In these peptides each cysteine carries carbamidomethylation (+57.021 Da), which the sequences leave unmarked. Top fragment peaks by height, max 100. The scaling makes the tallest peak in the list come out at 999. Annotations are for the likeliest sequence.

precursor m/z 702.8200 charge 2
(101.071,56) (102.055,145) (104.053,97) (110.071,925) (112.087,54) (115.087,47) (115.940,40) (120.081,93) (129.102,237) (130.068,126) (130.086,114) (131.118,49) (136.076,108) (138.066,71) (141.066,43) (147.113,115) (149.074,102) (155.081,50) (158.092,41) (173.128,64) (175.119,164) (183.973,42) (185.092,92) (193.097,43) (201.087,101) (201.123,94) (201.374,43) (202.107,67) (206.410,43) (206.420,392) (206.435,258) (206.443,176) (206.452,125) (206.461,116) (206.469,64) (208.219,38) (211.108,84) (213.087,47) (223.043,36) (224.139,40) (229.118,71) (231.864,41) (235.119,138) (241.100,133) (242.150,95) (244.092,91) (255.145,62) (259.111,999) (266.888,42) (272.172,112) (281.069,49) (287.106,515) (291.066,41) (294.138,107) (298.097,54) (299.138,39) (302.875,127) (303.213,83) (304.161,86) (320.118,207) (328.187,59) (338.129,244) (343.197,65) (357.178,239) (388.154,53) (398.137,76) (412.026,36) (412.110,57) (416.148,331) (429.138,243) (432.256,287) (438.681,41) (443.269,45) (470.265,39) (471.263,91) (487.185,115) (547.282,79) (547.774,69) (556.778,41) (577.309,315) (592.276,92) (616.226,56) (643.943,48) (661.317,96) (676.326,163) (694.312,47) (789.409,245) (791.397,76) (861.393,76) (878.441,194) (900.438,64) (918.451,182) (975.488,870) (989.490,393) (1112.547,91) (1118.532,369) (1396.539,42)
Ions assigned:
147.113 → y1
303.213 → y2
432.256 → y3
547.282 → y4
676.326 → y5
789.409 → y6
918.451 → y7
989.490 → y8
1118.532 → y9
287.106 → b2
416.148 → b3
487.185 → b4
616.226 → b5
129.102 → y1-H2O
130.086 → y1-NH3
900.438 → y7-H2O
398.137 → b3-H2O
259.111 → a2
388.154 → a3
102.055 → immonium E
104.053 → immonium M
112.087 → immonium R-NH3
Suggested sequence: (+26)-EMEAELEDERK
P(correct): 85%
Other possibilities: something else 15%
Mods: an acetaldehyde adduct on the N-terminus; Theoretical neutral mass: 1403.6239 Da; Explained intensity: 36%; Species: Mus musculus; Precursor neutral mass: 1403.625 Da; Residues whose order the peaks leave open: E1-M2

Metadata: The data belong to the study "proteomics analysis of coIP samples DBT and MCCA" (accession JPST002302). The sample analysed here came from Mus musculus. Sample details: genotype: wild type; treatment: IgG control pull-down. Digested with trypsin. The measurements used Q Exactive as the mass spectrometer and HCD for fragmentation.